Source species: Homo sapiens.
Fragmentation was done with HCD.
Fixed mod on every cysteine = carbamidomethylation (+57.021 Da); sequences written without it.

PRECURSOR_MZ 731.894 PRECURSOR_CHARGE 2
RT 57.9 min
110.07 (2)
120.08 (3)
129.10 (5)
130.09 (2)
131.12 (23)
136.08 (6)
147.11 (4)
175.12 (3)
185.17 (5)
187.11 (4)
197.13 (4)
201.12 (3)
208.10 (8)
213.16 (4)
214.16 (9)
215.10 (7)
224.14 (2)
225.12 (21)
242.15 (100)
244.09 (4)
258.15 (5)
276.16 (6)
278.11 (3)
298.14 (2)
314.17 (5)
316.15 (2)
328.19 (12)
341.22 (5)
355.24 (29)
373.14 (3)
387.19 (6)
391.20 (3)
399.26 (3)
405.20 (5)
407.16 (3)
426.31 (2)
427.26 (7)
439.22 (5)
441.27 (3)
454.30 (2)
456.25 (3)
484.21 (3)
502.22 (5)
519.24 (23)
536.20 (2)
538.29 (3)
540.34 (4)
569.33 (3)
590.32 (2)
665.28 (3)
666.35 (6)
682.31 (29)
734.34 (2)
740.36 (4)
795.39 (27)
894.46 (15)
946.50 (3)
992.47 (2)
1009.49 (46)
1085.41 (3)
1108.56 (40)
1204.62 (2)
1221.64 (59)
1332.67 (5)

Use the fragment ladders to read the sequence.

With a charge of 2+, the precursor at m/z 731.894 amounts to 1461.773 Da as a neutral molecule.

y series from the C-terminal end, starting value H2O + H+ (19.018):
y1 147.11: +128.09 = K
y2 276.16: +129.05 = E
y3 405.20: +129.04 = E
y4 519.24: +114.04 = N
y5 682.31: +163.07 = Y
y6 795.39: +113.08 = L/I
y7 894.46: +99.07 = V
y8 1009.49: +115.03 = D
y9 1108.56: +99.07 = V
y10 1221.64: +113.08 = L/I
Last y -> MH+ (whole peptide): 241.14 = a gap, perhaps L/I + Q

The b ladder begins at 1.007 (a proton) and is read from the N-terminus:
b2 242.15: +241.14 = a gap, perhaps L/I + Q
b3 355.24: +113.09 = L/I
b4 454.30: +99.06 = V
b5 569.33: +115.03 = D

Putting the steps together: (241.14 Da)LVDVLYNEEK. This is not a full sequence. Each L may be isoleucine.

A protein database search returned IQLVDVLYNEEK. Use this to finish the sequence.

241.14: IQ, 241.143 by calculation
The whole peptide comes to 1461.772 Da, against 1461.773 measured.

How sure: high
Annotated peaks: 147.11 -> y1 | 276.16 -> y2 | 405.20 -> y3 | 519.24 -> y4 | 682.31 -> y5 | 795.39 -> y6 | 894.46 -> y7 | 1009.49 -> y8 | 1108.56 -> y9 | 1221.64 -> y10 | 242.15 -> b2 | 355.24 -> b3 | 454.30 -> b4 | 569.33 -> b5 | 129.10 -> y1-H2O | 130.09 -> y1-NH3 | 258.15 -> y2-H2O | 387.19 -> y3-H2O | 502.22 -> y4-NH3 | 665.28 -> y5-NH3 | 439.22 -> y7-NH3++ | 992.47 -> y8-NH3 | 1204.62 -> y10-NH3 | 1332.67 -> y11-NH3 | 666.35 -> y11-H2O++ | 224.14 -> b2-H2O | 225.12 -> b2-NH3 | 214.16 -> a2 | 426.31 -> a4 | 185.17 -> int LV-CO | 187.11 -> int VD-CO | 213.16 -> int LV | 215.10 -> int VD | 244.09 -> int NE | 278.11 -> int YN | 314.17 -> int VDV | 328.19 -> int LVD | 341.22 -> int QLV | 373.14 -> int NEE | 391.20 -> int LYN | 407.16 -> int YNE | 427.26 -> int LVDV | 456.25 -> int QLVD | 536.20 -> int YNEE | 136.08 -> imm Y